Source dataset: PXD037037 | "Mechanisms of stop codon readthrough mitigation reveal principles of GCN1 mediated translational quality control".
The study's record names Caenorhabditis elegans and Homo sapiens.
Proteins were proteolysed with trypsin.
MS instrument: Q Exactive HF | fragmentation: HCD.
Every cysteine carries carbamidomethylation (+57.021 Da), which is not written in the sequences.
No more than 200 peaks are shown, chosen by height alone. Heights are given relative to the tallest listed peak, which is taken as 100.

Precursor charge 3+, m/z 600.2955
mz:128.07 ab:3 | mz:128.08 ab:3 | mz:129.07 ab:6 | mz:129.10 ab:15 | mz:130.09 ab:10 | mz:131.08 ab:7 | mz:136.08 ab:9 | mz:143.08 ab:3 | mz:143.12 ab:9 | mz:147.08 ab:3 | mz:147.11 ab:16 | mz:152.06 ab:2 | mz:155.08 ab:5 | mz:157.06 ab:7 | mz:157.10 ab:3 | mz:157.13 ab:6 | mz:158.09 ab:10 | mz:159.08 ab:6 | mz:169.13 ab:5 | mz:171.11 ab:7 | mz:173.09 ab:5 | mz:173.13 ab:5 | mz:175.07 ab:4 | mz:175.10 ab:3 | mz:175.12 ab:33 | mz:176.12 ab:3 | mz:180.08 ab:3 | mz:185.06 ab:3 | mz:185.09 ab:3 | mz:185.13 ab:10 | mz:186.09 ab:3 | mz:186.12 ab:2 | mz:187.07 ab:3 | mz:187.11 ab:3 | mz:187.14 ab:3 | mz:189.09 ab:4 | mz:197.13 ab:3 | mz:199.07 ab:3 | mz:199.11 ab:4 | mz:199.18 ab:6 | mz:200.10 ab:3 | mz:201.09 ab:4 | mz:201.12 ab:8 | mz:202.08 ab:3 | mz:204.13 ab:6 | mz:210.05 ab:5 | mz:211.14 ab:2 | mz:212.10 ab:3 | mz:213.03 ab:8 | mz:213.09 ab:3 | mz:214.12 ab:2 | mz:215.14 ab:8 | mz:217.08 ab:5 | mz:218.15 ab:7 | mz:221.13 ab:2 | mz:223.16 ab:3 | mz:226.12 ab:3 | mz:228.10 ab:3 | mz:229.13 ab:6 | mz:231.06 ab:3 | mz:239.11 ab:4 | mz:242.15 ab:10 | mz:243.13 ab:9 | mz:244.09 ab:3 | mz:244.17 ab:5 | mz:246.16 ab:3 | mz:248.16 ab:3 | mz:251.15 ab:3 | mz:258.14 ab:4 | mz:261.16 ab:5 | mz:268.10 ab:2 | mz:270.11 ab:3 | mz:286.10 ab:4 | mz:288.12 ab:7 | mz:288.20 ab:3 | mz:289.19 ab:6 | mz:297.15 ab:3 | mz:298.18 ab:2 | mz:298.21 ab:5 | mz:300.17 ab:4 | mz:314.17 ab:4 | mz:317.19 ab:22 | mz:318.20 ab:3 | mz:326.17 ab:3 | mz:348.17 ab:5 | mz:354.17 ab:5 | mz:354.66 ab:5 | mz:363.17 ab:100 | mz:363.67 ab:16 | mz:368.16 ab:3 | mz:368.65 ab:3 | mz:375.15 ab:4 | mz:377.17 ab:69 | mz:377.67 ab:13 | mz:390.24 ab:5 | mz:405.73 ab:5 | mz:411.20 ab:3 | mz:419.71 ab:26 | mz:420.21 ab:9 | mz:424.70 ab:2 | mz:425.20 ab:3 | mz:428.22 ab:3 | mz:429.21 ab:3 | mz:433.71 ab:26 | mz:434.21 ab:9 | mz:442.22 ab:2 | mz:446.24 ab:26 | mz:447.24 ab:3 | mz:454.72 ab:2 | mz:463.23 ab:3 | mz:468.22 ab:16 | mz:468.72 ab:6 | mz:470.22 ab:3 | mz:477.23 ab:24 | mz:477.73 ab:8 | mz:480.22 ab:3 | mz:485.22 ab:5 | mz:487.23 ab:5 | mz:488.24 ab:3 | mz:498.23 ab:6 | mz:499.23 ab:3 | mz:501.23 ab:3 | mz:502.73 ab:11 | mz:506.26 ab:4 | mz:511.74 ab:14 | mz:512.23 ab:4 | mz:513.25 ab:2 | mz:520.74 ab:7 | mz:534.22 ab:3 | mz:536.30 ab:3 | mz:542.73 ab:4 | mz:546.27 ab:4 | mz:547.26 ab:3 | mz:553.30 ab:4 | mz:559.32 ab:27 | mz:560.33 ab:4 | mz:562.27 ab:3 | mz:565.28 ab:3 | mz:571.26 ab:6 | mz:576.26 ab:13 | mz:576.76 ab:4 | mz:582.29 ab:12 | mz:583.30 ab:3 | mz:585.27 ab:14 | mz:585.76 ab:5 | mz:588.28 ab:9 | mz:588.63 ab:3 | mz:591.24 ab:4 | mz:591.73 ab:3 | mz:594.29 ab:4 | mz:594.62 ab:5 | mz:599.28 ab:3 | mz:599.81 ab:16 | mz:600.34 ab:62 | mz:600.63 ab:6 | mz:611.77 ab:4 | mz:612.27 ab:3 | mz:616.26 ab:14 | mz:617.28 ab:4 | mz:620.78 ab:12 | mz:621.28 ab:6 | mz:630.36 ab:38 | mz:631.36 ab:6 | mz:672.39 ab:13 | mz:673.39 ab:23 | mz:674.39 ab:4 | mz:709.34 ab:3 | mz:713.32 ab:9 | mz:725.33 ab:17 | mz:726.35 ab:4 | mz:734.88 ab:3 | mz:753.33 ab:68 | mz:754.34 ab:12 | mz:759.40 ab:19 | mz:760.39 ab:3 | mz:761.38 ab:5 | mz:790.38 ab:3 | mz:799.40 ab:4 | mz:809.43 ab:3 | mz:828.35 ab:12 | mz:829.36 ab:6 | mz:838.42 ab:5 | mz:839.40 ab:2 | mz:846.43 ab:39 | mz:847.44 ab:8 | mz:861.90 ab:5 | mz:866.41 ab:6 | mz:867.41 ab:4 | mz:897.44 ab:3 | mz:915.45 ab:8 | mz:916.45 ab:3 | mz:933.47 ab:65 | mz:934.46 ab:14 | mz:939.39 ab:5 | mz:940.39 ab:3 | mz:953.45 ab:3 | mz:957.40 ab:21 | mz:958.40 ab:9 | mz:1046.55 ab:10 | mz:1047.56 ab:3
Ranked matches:
1. SNEREHLSSEALEAAR: near certain, 99%
Mods: none
Chemical formula: C72H119N25O29
Monoisotopic mass: 1797.8606 Da
Precursor mass error: +2.3 ppm
Protein match: Large ribosomal subunit protein uL16 (rpl-10L, Q09533)
Location: 54-69
Taxon: Caenorhabditis elegans
Cleavage: one end was not made by the enzyme
Residues the ladder does not order: S1-N2
Peak assignments: y1 = 175.12; y2 = 246.16; y3 = 317.19; y4 = 446.24; y5 = 559.32; y6 = 630.36; y7 = 759.40; y8 = 846.43; y9 = 933.47; y10 = 1046.55; y13++ = 734.88; y14++ = 799.40; b2 = 202.08; b4 = 487.23; b5 = 616.26; b6 = 753.33; b6++ = 377.17; b7 = 866.41; b7++ = 433.71; b8 = 953.45; b8++ = 477.23; b9++ = 520.74; b10++ = 585.27; b11++ = 620.78; y1-NH3 = 158.09; y2-NH3 = 229.13; y3-NH3 = 300.17; y4-H2O = 428.22; y4-NH3 = 429.21; y9-H2O = 915.45; b2-NH3 = 185.06; b6-H2O++ = 368.16; b6-NH3++ = 368.65; b7-H2O++ = 424.70; b8-H2O++ = 468.22; b9-H2O++ = 511.74; b10-H2O++ = 576.26; b11-H2O++ = 611.77; a5 = 588.28; a6 = 725.33; a7 = 838.42; p-H2O+++ = 594.29; internal AA = 143.08; internal SS-CO = 147.08; internal SS-H2O = 157.06; internal AL-CO = 157.13; internal EA-CO = 173.09; internal LS-CO = 173.13; internal SS = 175.07; internal AL = 185.13; internal SE-CO = 189.09; internal SE-H2O = 199.07; internal EA = 201.09; internal LS = 201.12; internal LE-CO = 215.14; internal SE = 217.08; internal HL-CO = 223.16; internal LE = 243.13; internal NE = 244.09; internal HL = 251.15; internal SEA-H2O = 270.11; internal SEA = 288.12; internal EAL = 314.17; internal SSEA = 375.15; y1 iso1 = 176.12; y3 iso1 = 318.20; b6++ iso1 = 377.67; b7++ iso1 = 434.21; y4 iso1 = 447.24; b8-H2O++ iso1 = 468.72; b8++ iso1 = 477.73; y5 iso1 = 560.33; b10-H2O++ iso1 = 576.76; b10++ iso1 = 585.76; p-H2O+++ iso1 = 594.62; b11-H2O++ iso1 = 612.27; b11++ iso1 = 621.28; y6 iso1 = 631.36; b6 iso1 = 754.34; y8 iso1 = 847.44; b7 iso1 = 867.41; y9 iso1 = 934.46